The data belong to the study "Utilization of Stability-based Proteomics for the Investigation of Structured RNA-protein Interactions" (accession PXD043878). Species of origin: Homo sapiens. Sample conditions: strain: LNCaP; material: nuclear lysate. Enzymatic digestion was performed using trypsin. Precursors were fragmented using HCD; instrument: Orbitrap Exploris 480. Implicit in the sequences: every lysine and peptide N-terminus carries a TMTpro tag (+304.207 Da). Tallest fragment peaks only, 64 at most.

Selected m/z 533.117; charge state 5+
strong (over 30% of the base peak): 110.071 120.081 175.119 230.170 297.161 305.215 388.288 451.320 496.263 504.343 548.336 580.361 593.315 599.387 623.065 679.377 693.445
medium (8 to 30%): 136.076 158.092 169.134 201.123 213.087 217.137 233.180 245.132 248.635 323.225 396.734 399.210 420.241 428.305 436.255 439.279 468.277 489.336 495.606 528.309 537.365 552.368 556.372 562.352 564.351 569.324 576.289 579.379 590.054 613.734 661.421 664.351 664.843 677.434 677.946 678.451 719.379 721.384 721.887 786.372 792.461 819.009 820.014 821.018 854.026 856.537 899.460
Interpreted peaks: y_4 496.263 | y_5 593.315 | b_8+++ 599.387 | immonium H 110.071 | y_1 175.119 | whole tag 305.215 | b_5+++ 504.343 | b_9+++ 623.065 | y_5++ 297.161 | b_7+++ 556.372 | y_6 664.351 | b_3+++ 428.305 | y_3 399.210 | internal-KLD 661.421 | b_6+++ 537.365 | y_4++ 248.635 | y_1-NH3 158.092 | y_11++ 576.289
Leading candidate: KLKLDVGEAMAPPSHR - 0.99
Modifications: only the fixed ones; Chemical formula: C100[13C]21H204N26[15N]6O31S; Matched intensity: 45%; Cleavages seen: 11 of 15; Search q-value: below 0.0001; Species: Homo sapiens